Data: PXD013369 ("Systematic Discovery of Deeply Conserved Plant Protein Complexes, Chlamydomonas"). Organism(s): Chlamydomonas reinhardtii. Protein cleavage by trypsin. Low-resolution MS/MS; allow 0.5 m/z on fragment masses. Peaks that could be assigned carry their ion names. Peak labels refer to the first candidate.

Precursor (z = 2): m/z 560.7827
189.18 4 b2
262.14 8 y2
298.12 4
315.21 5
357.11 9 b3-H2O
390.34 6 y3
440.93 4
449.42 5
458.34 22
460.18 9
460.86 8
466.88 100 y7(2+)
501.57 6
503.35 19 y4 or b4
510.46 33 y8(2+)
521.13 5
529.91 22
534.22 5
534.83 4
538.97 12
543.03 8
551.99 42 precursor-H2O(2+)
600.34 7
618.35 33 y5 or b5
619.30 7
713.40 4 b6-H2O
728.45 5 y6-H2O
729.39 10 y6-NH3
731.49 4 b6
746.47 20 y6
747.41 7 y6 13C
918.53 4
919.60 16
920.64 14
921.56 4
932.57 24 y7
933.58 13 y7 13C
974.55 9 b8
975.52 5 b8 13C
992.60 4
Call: TSWQDLKDK (very high, 99%)
Mods: none
Elemental formula: C49H77N13O17
Monoisotopic mass: 1119.5560 Da
Mass error: -4.6 ppm
Share of listed intensity explained: 67%
Species: Chlamydomonas reinhardtii
Observed mass: 1119.551 Da